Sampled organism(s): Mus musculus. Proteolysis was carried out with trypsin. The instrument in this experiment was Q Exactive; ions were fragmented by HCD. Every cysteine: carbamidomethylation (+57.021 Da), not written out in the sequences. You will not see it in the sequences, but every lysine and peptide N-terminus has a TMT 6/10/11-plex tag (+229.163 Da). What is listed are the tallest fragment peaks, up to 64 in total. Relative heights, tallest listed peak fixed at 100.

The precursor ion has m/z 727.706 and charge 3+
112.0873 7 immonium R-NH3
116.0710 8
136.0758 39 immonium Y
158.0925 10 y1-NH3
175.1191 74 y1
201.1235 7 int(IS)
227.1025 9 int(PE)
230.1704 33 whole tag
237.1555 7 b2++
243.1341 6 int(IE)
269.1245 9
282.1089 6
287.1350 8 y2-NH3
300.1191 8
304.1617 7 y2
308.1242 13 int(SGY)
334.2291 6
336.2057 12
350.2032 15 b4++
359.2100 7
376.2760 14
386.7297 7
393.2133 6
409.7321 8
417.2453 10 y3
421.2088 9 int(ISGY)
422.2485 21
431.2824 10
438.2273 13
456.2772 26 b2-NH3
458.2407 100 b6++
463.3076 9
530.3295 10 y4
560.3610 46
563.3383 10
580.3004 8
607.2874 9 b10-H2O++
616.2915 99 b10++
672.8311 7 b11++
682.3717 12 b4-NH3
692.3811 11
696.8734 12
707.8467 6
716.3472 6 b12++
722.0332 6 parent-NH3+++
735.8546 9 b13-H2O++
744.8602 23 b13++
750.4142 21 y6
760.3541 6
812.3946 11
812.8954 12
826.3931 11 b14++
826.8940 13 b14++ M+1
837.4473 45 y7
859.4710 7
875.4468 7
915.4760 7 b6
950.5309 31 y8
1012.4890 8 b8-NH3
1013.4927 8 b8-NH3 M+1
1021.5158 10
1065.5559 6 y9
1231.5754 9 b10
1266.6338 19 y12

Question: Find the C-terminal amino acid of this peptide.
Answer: It is arginine (R).

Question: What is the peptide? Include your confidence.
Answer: SRPETDGGSDISGYIIER - very high

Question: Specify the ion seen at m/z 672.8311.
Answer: The signal at m/z 672.8311 is annotated b11++: the first 11 residues (SRPETDGGSDI), charge 2+.

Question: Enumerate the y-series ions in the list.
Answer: y1, y2, y3, y4, y6, y7, y8, y9 and y12.